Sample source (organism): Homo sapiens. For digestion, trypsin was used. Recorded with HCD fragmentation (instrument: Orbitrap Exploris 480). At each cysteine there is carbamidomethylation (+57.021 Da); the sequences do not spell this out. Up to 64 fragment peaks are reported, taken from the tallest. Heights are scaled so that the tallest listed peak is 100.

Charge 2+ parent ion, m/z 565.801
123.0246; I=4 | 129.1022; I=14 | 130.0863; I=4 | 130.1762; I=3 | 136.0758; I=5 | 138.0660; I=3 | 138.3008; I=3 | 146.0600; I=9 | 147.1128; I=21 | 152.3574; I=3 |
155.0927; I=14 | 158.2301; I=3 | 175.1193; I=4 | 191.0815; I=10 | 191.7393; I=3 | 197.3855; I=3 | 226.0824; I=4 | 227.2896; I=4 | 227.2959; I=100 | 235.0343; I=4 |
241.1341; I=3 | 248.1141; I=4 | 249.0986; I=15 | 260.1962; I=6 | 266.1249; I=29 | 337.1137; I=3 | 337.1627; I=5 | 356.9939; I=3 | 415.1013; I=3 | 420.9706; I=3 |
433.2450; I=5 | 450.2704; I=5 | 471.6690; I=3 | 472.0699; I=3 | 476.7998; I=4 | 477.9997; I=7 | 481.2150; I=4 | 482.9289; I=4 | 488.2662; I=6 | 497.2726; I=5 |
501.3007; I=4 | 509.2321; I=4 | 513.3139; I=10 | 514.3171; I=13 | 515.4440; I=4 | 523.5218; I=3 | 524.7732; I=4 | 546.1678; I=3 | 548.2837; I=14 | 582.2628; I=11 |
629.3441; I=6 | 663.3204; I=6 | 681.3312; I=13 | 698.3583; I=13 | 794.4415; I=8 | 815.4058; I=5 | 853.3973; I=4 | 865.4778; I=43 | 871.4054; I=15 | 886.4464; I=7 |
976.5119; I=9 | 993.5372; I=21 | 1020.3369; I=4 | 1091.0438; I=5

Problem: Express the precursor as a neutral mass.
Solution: By the relation M = (m/z − 1.00728) × 2, M is 1129.587 Da.

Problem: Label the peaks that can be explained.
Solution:
147.1128: y1 +K
260.1962: y2 +L
450.2704: y3 +W(+3.99)
794.4415: y7
865.4778: y8 +A
433.2450: y8++
993.5372: y9 +Q
497.2726: y9++
266.1249: b2 +HQ
337.1627: b3 +A
481.2150: b5 +SG
582.2628: b6 +T
681.3312: b7 +V
871.4054: b8 +W(+3.99)
129.1022: y1-H2O
130.0863: y1-NH3
976.5119: y9-NH3
488.2662: y9-H2O++
248.1141: b2-H2O
249.0986: b2-NH3
663.3204: b7-H2O
853.3973: b8-H2O

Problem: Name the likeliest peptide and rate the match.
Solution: HQASGTVW(+3.99)LK
Confidence: 0.90